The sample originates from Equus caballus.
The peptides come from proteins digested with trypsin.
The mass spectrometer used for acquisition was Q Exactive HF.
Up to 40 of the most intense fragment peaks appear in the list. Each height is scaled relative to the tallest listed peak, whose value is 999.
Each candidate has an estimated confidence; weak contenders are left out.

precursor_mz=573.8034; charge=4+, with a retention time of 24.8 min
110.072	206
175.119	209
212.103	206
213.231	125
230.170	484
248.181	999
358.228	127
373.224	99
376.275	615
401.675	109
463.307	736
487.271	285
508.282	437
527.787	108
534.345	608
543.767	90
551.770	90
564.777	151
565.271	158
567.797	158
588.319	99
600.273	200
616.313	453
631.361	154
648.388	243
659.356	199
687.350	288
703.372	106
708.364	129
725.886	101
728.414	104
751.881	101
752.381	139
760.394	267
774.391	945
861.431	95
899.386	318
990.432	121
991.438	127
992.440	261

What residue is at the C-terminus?
Lysine, K.

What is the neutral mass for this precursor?
From (m/z − 1.00728) × 4 we get 2291.184 Da.

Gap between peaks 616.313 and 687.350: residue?
For a gap of 71.037, the match is alanine (A), with residue mass 71.037.

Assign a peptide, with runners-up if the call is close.
1) [+229.1629]-QEEAPGHRPTTNPNASK[+229.1629], probability 99%

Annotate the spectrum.
774.391 = b12++; 463.307 = y2; 376.275 = y1; 534.345 = y3; 230.170 = tag ion; 616.313 = b3; 687.350 = b4; 487.271 = b2; 648.388 = y4; 212.103 = int(NP); 110.072 = imm H; 659.356 = a4; 567.797 = b8++; 631.361 = y4-NH3; 708.364 = b11-H2O++; 358.228 = b1; 728.414 = y5-NH3; 588.319 = a3; 373.224 = y5++

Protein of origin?
Cysteine and glycine-rich protein 1 (CSRP1, A0A9L0SM87), residues 119 to 135.

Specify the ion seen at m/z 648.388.
What appears at m/z 648.388 is y4, namely the last 4 residues (NASK), charge 1+.

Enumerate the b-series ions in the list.
b1, b2, b3, b4, b8 and b12.